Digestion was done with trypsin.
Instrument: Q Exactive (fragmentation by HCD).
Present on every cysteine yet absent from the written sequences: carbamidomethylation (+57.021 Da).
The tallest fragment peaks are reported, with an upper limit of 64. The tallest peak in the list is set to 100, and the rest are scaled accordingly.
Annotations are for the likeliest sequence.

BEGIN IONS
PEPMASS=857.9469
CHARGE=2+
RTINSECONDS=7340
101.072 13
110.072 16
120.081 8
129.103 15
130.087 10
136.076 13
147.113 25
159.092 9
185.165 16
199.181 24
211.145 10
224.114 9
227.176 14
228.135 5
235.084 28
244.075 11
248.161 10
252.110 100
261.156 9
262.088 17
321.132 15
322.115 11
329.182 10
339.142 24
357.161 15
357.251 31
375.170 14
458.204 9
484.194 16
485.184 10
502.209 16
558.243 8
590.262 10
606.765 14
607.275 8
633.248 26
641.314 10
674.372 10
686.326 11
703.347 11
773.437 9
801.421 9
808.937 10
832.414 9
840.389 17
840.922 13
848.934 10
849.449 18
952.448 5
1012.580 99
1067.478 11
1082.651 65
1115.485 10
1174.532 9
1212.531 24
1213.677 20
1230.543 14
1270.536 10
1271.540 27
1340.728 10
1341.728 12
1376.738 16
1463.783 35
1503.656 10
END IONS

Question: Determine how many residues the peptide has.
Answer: Peptide length = 15 residues.

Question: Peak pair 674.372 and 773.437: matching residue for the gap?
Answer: The spacing of 99.065 matches valine (V), whose residue mass is 99.068.

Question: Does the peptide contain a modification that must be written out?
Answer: None to report.

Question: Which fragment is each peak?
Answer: y1 = 147.113 | y3 = 357.251 | y6 = 674.372 | y7 = 773.437 | y10 = 1082.651 | y11 = 1213.677 | y12 = 1376.738 | y13 = 1463.783 | b2 = 252.110 | b3 = 339.142 | b4 = 502.209 | b5 = 633.248 | y1-H2O = 129.103 | y1-NH3 = 130.087 | b2-NH3 = 235.084 | b3-H2O = 321.132 | b3-NH3 = 322.115 | b4-H2O = 484.194 | b4-NH3 = 485.184 | a2 = 224.114 | prec-H2O^2+ = 848.934 | prec-NH3^2+ = 849.449 | internal-PI = 211.145 | immonium H = 110.072 | immonium Y = 136.076

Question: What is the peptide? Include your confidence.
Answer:
  NHSYMPIVVESTPLK [very high]